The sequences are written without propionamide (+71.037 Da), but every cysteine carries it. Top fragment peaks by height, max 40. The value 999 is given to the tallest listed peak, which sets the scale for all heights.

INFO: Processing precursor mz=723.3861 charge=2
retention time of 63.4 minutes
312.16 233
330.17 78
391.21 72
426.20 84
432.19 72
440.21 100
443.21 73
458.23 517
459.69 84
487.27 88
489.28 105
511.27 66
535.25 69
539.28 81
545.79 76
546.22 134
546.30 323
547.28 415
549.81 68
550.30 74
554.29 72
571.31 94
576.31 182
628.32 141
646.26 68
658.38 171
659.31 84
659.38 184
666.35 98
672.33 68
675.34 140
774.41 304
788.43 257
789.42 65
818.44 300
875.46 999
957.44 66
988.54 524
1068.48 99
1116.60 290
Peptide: DTLQITDLGVSGAR (prob. 99%)
Modifications: none | Elemental formula: C60H104N18O23 | Monoisotopic mass: 1444.7522 Da | Mass error: +3.8 ppm | Share of listed intensity explained: 56% | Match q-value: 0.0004 | Peptide ends: one end was not made by the enzyme
Fragment ions:
y_5 489.28
y_6 546.30
y_7 659.38
y_8 774.41
y_9 875.46
y_10 988.54
y_11 1116.60
b_3 330.17
b_4 458.23
b_5 571.31
y_11-H2O++ 549.81
b_3-H2O 312.16
b_4-H2O 440.21
b_5-NH3 554.29
y_11-H2O++ 13C 550.30

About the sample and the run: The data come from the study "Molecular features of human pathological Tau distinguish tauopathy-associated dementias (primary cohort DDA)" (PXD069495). Biological source: Homo sapiens. Digestion enzyme: trypsin. Acquired on timsTOF Pro.